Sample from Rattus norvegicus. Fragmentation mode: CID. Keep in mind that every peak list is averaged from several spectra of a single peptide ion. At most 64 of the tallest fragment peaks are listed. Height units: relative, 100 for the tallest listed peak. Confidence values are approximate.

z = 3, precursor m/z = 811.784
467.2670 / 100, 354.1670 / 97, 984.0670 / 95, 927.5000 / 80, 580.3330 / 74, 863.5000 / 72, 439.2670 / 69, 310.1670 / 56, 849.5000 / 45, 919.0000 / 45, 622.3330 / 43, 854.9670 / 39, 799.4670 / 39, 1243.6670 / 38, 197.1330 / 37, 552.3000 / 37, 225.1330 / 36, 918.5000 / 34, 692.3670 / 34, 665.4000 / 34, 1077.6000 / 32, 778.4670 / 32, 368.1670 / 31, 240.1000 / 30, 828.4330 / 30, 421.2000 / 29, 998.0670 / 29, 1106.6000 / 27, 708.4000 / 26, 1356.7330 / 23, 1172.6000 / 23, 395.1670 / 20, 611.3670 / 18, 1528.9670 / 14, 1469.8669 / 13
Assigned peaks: 310.1670 y2 +YK | 552.3000 y4 +LE | 665.4000 y5 +L | 778.4670 y6 +L | 849.5000 y7 +A | 1106.6000 y9 +EQ | 1243.6670 y10 +H | 622.3330 y10²⁺ | 1356.7330 y11 +L | 1469.8669 y12 +L | 799.4670 y13²⁺ +Q | 863.5000 y14²⁺ +Q | 927.5000 y15²⁺ +Q | 984.0670 y16²⁺ +L | 354.1670 b3 +Q(-17.03)LE | 467.2670 b4 +I | 580.3330 b5 +L | 708.4000 b6 +Q | 1077.6000 b9 +QQL | 828.4330 b14²⁺ | 998.0670 b17²⁺ +LLL | 421.2000 y3-H2O | 854.9670 y14-NH3²⁺ | 918.5000 y15-H2O²⁺ | 919.0000 y15-NH3²⁺ | 197.1330 a2 | 395.1670 internal HEQ
Match: Q(-17.03)LEILQQQLLHEQALLLEYK
Assignment confidence: 99%
Matched intensity: 83%
Bonds covered: 15 of 19